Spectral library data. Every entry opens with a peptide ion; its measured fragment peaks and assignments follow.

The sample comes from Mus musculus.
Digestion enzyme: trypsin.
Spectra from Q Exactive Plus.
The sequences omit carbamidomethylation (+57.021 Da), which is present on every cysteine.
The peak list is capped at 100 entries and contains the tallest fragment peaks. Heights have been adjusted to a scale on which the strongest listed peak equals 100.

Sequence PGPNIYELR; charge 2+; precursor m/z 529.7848
84.045  5 <immonium E-H2O>
86.097  38 <immonium L/I>
87.056  18 <immonium N>
101.071  10
102.055  4 <immonium E>
104.492  2
110.071  8
114.091  4
115.087  2
120.081  8
127.086  40 <a2+>
129.066  2
129.102  5
130.050  9
130.086  3
136.075  16 <immonium Y>
147.113  4
155.081  45 <b2+>
158.092  4 <y1-NH3+>
167.081  3
175.119  29 <y1+>
184.107  3 <internal PN-CO>
197.127  9
200.139  3
211.108  15
212.102  38 <internal PN>
215.138  17
218.150  3
224.103  3
229.118  60
239.101  3
243.008  4
257.114  11
268.165  3
269.124  11 <internal GPN>
271.175  5 <y2-NH3+>
280.165  5
288.202  72 <y2+>
321.155  20
325.185  9 <internal PNI>
349.149  19 <b4-NH3+>
353.181  3
354.213  12
357.212  3
361.244  5
366.177  9 <b4+>
371.155  5
382.211  3 <internal GPNI>
417.246  20 <y3+>
432.281  11
443.227  4
451.263  9 <a5+>
452.746  16 <y7++>
462.234  4 <b5-NH3+>
479.260  11 <b5+>
524.282  3
545.366  10
564.281  3
580.307  100 <y4+>
616.399  15
687.436  18
693.392  59 <y5+>
694.385  11
784.458  3
790.405  10 <y6-NH3+>
801.481  24
807.433  52 <y6+>
818.394  5
904.486  50 <y7+>
944.471  4
961.508  94 <y8+>
P(correct): 90%

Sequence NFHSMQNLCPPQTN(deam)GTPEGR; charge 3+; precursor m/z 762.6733
175.119  60 <y1+>
232.140  31 <y2+>
288.203  20
301.151  19
312.176  21
323.172  25 <internal PPQ>
458.234  19 <y4+>
539.242  18 <internal PPQTN(deam)>
543.271  22
545.189  22
577.774  92 <y11++>
616.301  100 <y6+>
731.327  77 <y7+>
832.379  72 <y8+>
852.473  26
859.354  32 <b7+>
942.573  22
972.434  67 <b8+>
1057.494  30 <y10+>
1058.497  58
1132.457  20 <b9+>
1133.460  29
1154.546  91 <y11+>
P(correct): 99%